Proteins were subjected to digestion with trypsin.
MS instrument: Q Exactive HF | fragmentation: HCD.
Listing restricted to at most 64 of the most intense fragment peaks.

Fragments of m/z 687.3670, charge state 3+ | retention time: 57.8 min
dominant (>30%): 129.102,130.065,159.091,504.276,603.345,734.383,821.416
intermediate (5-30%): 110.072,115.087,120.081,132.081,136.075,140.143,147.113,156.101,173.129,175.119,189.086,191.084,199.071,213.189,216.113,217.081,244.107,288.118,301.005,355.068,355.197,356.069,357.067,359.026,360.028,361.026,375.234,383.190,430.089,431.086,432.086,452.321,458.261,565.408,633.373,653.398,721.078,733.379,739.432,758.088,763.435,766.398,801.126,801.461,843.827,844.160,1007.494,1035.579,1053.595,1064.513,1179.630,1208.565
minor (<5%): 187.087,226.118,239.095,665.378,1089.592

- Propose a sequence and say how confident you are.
  ESALKPLLGSGWSMVEK[Lactyl]R
Match confidence: strong, 90%

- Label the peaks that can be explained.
  y6 (821.416), imm(W) (159.091), y5 (734.383), y4 (603.345), y3 (504.276), b11 (1053.595), y2 (375.234), y1 (175.119), y7 (1007.494), b3 (288.118), b11-H2O (1035.579), y8 (1064.513), b2 (217.081), y10 (1208.565), b7 (739.432), GW-CO internal (216.113), y13++ (766.398), a2 (189.086), b2-H2O (199.071), LKPL internal (452.321), GW internal (244.107), b4-H2O (383.190)

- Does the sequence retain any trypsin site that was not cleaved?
  None present.

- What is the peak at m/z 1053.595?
  m/z 1053.595 represents b11, namely the first 11 residues (ESALKPLLGSG), charge 1+.

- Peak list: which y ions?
  y1, y2, y3, y4, y5, y6, y7, y8, y10 and y13.

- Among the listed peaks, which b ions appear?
  b2, b3, b7 and b11.